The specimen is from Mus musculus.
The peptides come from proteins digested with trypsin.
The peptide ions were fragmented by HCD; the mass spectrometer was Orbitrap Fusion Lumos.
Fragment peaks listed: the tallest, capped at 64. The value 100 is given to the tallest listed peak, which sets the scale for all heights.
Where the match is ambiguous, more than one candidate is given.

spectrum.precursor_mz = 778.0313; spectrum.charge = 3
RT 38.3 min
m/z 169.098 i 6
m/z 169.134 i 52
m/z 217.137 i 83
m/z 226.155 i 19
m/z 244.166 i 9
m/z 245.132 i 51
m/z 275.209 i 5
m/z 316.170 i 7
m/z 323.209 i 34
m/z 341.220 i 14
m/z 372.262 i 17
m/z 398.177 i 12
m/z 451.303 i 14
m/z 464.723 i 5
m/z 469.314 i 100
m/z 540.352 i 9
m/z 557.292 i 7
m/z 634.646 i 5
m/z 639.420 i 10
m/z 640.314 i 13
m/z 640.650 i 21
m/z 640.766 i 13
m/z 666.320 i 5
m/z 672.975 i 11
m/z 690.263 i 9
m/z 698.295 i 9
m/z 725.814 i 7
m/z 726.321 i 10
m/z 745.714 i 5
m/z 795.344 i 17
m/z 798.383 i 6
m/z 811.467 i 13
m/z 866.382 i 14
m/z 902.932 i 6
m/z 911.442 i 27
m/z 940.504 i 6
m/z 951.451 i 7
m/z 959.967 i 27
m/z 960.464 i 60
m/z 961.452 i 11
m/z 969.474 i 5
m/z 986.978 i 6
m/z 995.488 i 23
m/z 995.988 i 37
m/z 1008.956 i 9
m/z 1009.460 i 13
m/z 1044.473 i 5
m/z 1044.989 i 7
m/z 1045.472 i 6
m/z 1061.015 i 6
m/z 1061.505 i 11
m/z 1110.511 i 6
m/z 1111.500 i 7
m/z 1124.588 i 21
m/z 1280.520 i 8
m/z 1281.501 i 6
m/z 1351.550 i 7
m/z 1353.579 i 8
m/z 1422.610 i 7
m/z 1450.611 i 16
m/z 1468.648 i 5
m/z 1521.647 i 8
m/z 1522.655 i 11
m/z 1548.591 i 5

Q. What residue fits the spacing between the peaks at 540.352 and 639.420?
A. A difference of 99.068 is observed; it matches valine (V), residue mass 99.068.

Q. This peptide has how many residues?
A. Residue count: 21.

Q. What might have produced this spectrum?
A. IMAPPERDMS[Phospho]PSEGDVAPPKK (almost certain)

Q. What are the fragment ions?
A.
469.31  y4
217.14  a2
960.46  y18-98^2 isotope
245.13  b2
995.99  y19-98^2 isotope
323.21  int(PPK)
959.97  y18-98^2
911.44  y17-98^2
995.49  y19-98^2
1124.59  y11
226.16  int(PK)
372.26  y3
451.30  y4-18
811.47  y8
1009.46  y18^2 isotope
672.98  y18^3
639.42  y6
726.32  int(PPERDM)
1008.96  y18^2
540.35  y5
316.17  b3
169.10  int(AP)
1061.02  y20-98^2
1110.51  b10-98
940.50  y9
1044.47  y19^2
275.21  y2